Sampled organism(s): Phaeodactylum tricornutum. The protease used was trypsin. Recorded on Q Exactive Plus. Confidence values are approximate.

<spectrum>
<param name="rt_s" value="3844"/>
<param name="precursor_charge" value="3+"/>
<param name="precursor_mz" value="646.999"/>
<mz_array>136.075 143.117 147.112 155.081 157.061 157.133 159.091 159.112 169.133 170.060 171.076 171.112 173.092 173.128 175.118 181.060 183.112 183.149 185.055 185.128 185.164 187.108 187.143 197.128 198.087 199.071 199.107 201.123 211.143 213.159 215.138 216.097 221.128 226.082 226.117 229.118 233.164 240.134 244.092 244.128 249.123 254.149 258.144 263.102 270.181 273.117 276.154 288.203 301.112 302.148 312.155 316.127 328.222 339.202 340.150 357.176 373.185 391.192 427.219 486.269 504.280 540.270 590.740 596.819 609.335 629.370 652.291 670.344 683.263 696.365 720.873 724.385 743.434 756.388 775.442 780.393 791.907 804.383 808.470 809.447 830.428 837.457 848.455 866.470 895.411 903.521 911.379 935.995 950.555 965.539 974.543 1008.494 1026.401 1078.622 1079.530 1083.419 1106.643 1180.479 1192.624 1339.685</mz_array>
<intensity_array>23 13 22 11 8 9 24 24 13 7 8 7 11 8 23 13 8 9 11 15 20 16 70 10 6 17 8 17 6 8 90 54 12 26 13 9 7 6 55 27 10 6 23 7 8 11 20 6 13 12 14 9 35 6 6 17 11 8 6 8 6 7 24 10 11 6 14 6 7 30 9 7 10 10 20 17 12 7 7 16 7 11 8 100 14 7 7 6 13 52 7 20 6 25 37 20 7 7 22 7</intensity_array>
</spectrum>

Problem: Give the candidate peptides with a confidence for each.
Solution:
1. NEIAATFLALDKNFDEK [near certain, 99%]

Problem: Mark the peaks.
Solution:
ion	m/z
y1	147.112
a2	216.097
b2-H2O	226.082
internal AAT-H2O	226.117
b2	244.092
internal AAT	244.128
y2-H2O	258.144
y2	276.154
b3-NH3	340.150
b3	357.176
y9++	540.270
y10++	596.819
y5	652.291
y11++	670.344
y12++	720.873
y13++	756.388
y6	780.393
y14++	791.907
y15++	848.455
y7	895.411
y8	1008.494
y9	1079.530
y10	1192.624
y11	1339.685
Likely co-fragmented peptide: TLLVGLSSTVFR [z=2] - y1 175.118, b2 215.138, b3 328.222, y5 609.335, y6 696.365, y7 809.447, y8 866.470, y9 965.539, y10 1078.622